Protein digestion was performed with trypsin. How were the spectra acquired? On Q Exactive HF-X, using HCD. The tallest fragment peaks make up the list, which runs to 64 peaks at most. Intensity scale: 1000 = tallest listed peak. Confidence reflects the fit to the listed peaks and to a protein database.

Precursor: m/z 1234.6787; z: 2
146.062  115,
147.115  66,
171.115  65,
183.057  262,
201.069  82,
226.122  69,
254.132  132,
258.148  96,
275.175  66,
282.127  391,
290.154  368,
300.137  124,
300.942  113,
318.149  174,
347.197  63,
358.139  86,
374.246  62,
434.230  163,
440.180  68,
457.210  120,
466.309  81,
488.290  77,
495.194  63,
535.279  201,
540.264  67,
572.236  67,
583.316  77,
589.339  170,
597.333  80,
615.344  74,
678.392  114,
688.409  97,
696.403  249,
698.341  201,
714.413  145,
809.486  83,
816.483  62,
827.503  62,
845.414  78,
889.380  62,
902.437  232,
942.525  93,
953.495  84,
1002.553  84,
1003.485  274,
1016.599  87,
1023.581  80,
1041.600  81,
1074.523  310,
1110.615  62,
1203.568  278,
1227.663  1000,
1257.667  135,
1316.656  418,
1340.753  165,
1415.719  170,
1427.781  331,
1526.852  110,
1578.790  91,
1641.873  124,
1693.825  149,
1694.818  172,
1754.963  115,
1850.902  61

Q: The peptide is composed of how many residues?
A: 22 residues.

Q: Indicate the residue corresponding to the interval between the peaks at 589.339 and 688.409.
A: Difference 99.070, in line with valine (V) (residue mass 99.068).

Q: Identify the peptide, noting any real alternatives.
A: GLITETVLDVSLPQWQVTNVQK - probable

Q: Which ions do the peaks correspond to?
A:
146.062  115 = ?,
147.115  66 = y1+,
171.115  65 = b2+,
183.057  262 = ?,
201.069  82 = ?,
226.122  69 = ?,
254.132  132 = ?,
258.148  96 = y2-NH3+,
275.175  66 = y2+,
282.127  391 = ?,
290.154  368 = ?,
300.137  124 = ?,
300.942  113 = ?,
318.149  174 = ?,
347.197  63 = ?,
358.139  86 = ?,
374.246  62 = y3+,
434.230  163 = ?,
440.180  68 = ?,
457.210  120 = ?,
466.309  81 = ?,
488.290  77 = y4+,
495.194  63 = ?,
535.279  201 = ?,
540.264  67 = int PQWQ,
572.236  67 = ?,
583.316  77 = ?,
589.339  170 = y5+,
597.333  80 = b6-H2O+,
615.344  74 = b6+,
678.392  114 = ?,
688.409  97 = y6+,
696.403  249 = b7-H2O+,
698.341  201 = ?,
714.413  145 = b7+,
809.486  83 = b8-H2O+,
816.483  62 = ?,
827.503  62 = b8+,
845.414  78 = ?,
889.380  62 = ?,
902.437  232 = ?,
942.525  93 = b9+,
953.495  84 = ?,
1002.553  84 = y8+,
1003.485  274 = ?,
1016.599  87 = ?,
1023.581  80 = b10-H2O+,
1041.600  81 = b10+,
1074.523  310 = ?,
1110.615  62 = b11-H2O+,
1203.568  278 = ?,
1227.663  1000 = y10+,
1257.667  135 = ?,
1316.656  418 = ?,
1340.753  165 = y11+,
1415.719  170 = ?,
1427.781  331 = y12+,
1526.852  110 = y13+,
1578.790  91 = ?,
1641.873  124 = y14+,
1693.825  149 = ?,
1694.818  172 = ?,
1754.963  115 = y15+,
1850.902  61 = ?

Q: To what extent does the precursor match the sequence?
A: Calc. m/z 1234.6734, error +4.3 ppm.